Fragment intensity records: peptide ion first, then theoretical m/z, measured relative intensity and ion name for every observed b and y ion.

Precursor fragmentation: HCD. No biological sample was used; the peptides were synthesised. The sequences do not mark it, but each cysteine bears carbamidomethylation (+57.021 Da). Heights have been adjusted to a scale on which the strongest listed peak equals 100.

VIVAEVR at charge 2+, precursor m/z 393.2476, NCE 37
175.119	56	y1
213.160	19	b2
274.187	61	y2
403.230	6	y3
474.267	39	y4
573.336	100	y5
686.420	13	y6

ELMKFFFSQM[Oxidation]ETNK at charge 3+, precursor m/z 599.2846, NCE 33
147.113	28	y1
243.134	26	b2
261.156	42	y2
319.644	6	y5++
362.203	58	y3
374.174	4	b3
383.674	11	y6++
427.190	11	y7++
491.246	55	y4
500.724	7	y8++
502.269	5	b4
638.281	100	y5
649.338	11	b5
711.840	8	y11++
766.340	35	y6
777.360	10	y12++
796.406	20	b6
853.372	79	y7
943.475	6	b7
1000.440	21	y8
1030.507	2	b8
1147.509	9	y9
1158.565	1	b9
1294.577	9	y10

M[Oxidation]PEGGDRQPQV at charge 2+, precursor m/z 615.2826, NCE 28
118.086	5	y1
245.095	47	b2
246.145	5	y2
343.198	60	y3
374.138	32	b3
431.159	6	b4
444.187	13	b8++
471.256	2	y4
492.714	11	b9++
541.765	45	y10++
556.743	50	b10++
603.208	2	b6
627.357	12	y5
742.384	7	y6
759.309	7	b7
799.406	19	y7
856.427	100	y8
887.368	31	b8
985.470	47	y9
1082.522	27	y10

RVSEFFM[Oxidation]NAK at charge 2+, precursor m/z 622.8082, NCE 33
147.113	93	y1
218.150	52	y2
256.177	4	b2
332.193	23	y3
383.698	7	b6++
457.215	16	b7++
472.251	45	b4
479.228	7	y4
549.755	5	b9++
619.320	77	b5
766.388	100	b6
913.424	41	b7
989.440	8	y8
1027.467	23	b8
1098.504	10	b9

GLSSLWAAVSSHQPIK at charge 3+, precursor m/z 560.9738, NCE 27
147.113	11	y1
171.113	27	b2
258.145	8	b3
357.250	9	y3
483.772	9	y9++
519.291	17	y10++
612.330	39	y11++
644.340	5	b6
668.872	18	y12++
709.399	7	y6
712.388	24	y13++
755.904	100	y14++
796.431	19	y7
895.500	11	y8
966.537	18	y9
1037.574	22	y10

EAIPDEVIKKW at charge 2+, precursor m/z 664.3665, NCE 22
201.087	40	b2
205.097	8	y1
314.171	23	b3
333.192	7	y2
461.287	4	y3
507.785	81	y8++
526.251	2	b5
562.322	6	b10++
564.327	20	y9++
574.371	3	y4
599.845	4	y10++
673.440	2	y5
754.362	3	b7
802.482	6	y6
867.446	3	b8
917.509	3	y7
995.541	3	b9
1014.562	100	y8
1123.636	5	b10
1127.646	2	y9

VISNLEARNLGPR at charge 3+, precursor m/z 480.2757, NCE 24
175.119	1	y1
213.160	7	b2
300.192	1	b3
329.193	1	y3
392.233	2	y7++
456.754	2	y8++
513.296	2	y9++
556.320	1	y5
570.318	4	y10++
613.834	100	y11++
670.376	14	y12++